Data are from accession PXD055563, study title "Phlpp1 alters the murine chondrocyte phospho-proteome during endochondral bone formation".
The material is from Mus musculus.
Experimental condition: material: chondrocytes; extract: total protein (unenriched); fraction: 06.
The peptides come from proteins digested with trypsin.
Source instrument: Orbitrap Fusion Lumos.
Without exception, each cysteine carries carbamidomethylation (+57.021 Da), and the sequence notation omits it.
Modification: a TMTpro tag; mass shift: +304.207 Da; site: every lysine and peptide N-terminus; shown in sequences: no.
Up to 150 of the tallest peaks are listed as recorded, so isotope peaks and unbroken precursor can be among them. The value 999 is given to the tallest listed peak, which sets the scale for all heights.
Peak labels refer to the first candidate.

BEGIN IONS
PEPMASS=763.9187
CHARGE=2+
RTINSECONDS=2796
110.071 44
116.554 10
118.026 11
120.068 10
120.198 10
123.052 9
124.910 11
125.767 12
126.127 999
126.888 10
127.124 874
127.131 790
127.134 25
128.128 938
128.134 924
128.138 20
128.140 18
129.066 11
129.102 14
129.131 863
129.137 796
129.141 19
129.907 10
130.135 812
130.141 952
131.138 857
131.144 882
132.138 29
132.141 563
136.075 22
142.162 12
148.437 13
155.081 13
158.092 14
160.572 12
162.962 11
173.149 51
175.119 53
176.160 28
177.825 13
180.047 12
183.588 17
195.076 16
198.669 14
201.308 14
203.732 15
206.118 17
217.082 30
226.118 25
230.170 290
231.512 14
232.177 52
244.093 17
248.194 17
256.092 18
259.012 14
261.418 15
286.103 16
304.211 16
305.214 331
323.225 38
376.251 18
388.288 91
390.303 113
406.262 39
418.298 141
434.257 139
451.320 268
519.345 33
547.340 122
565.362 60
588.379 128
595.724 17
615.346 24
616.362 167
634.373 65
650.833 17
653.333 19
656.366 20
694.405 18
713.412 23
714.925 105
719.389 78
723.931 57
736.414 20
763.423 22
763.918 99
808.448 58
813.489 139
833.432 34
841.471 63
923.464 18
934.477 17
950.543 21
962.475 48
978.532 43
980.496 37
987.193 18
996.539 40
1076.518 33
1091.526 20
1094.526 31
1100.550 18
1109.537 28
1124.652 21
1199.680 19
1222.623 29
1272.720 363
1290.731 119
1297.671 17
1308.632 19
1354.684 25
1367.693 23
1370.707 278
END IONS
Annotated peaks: 451.32: y1, 565.36: y2, 694.41: y3, 808.45: y4, 980.50: y6, 1109.54: y7, 418.30: b1, 547.34: b2, 719.39: b4, 833.43: b5, 962.48: b6, 1076.52: b7, 1091.53: y7-H2O, 390.30: a1, 519.35: a2, 934.48: a6, 763.92: prec(2+), 305.21: whole tag, 126.13: reporter ion, 127.12: reporter ion, 127.13: reporter ion, 127.13: reporter ion, 128.13: reporter ion, 128.13: reporter ion, 128.14: reporter ion, 128.14: reporter ion, 129.13: reporter ion, 129.14: reporter ion, 129.14: reporter ion, 130.14: reporter ion, 130.14: reporter ion, 131.14: reporter ion, 131.14: reporter ion, 132.14: reporter ion, 132.14: reporter ion
Peptide: IEGDNENK 0.99
Precursor error: -0.3 ppm
Intensity explained: 78%
Backbone bonds with an ion: 6 of 7